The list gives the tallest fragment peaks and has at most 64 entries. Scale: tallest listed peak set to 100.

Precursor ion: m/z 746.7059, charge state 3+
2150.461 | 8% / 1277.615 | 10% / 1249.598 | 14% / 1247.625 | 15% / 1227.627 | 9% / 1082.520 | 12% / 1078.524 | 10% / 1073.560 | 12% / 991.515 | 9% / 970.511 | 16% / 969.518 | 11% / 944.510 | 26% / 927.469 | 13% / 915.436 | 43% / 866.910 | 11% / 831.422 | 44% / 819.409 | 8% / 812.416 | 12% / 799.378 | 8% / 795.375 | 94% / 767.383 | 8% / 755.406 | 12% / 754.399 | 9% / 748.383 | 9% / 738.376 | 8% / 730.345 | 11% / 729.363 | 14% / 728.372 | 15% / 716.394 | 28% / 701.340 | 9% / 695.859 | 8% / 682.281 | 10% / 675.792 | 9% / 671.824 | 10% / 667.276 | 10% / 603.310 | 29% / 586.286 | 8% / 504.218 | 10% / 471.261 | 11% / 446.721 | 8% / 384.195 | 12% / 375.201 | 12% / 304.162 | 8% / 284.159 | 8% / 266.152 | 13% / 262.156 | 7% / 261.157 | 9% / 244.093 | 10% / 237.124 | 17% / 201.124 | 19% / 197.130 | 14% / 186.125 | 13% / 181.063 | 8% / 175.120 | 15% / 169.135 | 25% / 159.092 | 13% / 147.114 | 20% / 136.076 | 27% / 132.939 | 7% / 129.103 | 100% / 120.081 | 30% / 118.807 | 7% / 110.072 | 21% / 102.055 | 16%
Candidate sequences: {"KYM[+15.9949]DQLPVSSELDIDQNVK": "near certain, 99%"}
Mods: oxidation on M3
Explained intensity: 48%
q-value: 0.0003
Protein match: Altered inheritance of mitochondria protein 41, mitochondrial (AIM41, Q12032)
Residues: 114-132
Residues the ladder does not order: K1-Q5, D15-V18
Identified fragments: y1-H2O at 129.10, b6 at 795.38, y7 at 831.42, y5 at 603.31, y6 at 716.39, imm Y at 136.08, y8 at 944.51, y1 at 147.11, imm E at 102.06, y11 at 1247.63, y8-NH3 at 927.47, y9 at 1073.56, y4-NH3 at 471.26, b15-H2O++ at 866.91, internal M[+15.9949]DQL at 504.22, b5 at 682.28, b9 at 1078.52, b8 at 991.52, a6 at 767.38, b7++ at 446.72, y5-NH3 at 586.29

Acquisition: Sample origin: Saccharomyces cerevisiae. Conditions of this sample: material: mitochondria; genotype: wild type; method: Orbitrap Exploris 480, DDA positive mode. Proteins were subjected to digestion with trypsin. Fragmentation method: HCD.